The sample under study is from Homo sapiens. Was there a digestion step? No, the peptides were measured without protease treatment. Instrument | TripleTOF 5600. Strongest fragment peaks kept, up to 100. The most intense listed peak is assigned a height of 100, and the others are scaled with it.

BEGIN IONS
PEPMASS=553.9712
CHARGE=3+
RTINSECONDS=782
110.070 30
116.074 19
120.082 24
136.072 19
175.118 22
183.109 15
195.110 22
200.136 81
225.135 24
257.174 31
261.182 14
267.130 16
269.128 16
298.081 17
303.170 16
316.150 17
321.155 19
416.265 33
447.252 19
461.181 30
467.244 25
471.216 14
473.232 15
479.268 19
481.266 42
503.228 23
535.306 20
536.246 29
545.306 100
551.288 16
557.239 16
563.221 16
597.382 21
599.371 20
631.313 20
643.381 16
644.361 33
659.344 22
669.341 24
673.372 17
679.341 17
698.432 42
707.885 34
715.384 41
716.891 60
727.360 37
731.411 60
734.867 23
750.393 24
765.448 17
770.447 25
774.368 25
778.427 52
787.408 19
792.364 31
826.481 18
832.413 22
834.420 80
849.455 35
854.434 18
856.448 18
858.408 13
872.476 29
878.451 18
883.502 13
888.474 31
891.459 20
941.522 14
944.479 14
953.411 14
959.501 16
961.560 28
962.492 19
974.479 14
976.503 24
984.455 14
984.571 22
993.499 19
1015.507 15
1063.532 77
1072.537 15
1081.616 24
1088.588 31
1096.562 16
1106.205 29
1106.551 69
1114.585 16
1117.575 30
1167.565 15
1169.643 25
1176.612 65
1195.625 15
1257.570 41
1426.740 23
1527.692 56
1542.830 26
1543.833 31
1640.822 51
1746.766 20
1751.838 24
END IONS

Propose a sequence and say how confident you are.
NIQKITQCSVEIQR
Match confidence: firm, 99%

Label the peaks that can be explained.
y1+ 175.118 | a2+ 200.136 | int(SVE) 316.150 | y3+ 416.265 | y8-NH3++ 473.232 | y4+ 545.306 | b5+ 597.382 | y5+ 644.361 | b6+ 698.432 | y12-H2O++ 707.885 | y12++ 716.891 | y6+ 731.411 | b13-NH3++ 734.867 | b7+ 826.481 | y7+ 834.420 | y8-H2O+ 944.479 | y8+ 962.492 | y9+ 1063.532 | y10+ 1176.612

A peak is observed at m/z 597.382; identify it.
Identity of m/z 597.382: b5+ - the first 5 residues (NIQKI), charge 1+.

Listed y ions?
y1, y3, y4, y5, y6, y7, y8, y9, y10 and y12.